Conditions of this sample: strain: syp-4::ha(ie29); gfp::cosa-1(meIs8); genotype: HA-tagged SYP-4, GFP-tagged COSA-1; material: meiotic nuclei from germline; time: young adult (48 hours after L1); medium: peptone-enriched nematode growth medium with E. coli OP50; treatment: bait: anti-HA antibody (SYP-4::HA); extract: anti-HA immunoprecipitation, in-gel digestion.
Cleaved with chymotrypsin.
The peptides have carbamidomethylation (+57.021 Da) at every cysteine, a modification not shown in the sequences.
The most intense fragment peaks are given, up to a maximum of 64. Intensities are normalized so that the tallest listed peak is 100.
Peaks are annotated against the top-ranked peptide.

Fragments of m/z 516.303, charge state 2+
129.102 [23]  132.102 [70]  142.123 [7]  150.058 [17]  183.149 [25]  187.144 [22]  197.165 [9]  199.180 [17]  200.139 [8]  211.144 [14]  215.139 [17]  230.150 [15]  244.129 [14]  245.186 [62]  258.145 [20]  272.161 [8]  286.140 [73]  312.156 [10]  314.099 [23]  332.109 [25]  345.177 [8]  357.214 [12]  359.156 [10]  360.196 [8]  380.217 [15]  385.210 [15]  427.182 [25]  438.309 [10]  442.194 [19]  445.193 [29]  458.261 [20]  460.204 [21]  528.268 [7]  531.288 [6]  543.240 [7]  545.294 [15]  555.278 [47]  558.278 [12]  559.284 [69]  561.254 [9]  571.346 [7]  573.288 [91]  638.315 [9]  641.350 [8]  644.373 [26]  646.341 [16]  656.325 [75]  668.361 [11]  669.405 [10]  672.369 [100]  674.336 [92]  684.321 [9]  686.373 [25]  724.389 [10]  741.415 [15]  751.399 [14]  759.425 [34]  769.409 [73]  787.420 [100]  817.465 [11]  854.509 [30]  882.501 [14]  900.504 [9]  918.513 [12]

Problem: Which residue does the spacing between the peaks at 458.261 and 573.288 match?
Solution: The two peaks differ by 115.027; this matches aspartate (D), residue mass 115.027.

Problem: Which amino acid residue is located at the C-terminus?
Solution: L/I = leucine or isoleucine.

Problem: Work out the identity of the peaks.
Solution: y1 (132.102); y2 (245.186); y7 (817.465); y8 (918.513); b2 (215.139); b4 (458.261); b5 (573.288); b6 (674.336); b7 (787.420); b8 (900.504); b5-18 (555.278); b6-18 (656.325); b7-18 (769.409); b7-18^2 (385.210); b8-18 (882.501); a2 (187.144); a5 (545.294); a6 (646.341); a7 (759.425); internal TK (230.150); internal KD (244.129); internal DDT-18 (314.099); internal DDT (332.109); internal TKD (345.177); internal KDD (359.156); internal DDTL (445.193); internal TKDD (460.204)

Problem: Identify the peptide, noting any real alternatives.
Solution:
1. ITKDDTLLL: near certain

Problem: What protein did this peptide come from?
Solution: Chaperonin homolog Hsp-60, mitochondrial (hsp-60, P50140), residues 341 to 349 (shared; other genes: 1).

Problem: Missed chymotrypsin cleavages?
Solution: Missed sites: 2, after L7 and L8.